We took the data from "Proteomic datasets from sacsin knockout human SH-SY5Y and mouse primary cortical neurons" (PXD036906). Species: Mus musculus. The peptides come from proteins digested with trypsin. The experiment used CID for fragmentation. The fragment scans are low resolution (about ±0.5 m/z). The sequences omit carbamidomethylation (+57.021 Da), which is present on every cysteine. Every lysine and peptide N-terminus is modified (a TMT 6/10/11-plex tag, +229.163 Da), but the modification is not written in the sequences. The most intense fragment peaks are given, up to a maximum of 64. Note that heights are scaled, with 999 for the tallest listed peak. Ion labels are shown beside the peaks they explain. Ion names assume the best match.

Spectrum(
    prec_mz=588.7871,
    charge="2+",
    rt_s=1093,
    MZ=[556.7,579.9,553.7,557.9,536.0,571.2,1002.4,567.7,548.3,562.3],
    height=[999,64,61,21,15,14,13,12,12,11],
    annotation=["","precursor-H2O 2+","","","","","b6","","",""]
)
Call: NNYM(ox)YAR - 85%
Modified residues: oxidation on M4 | Theoretical neutral mass: 1175.5596 Da | Explained intensity: 6% | Observed mass: 1175.560 Da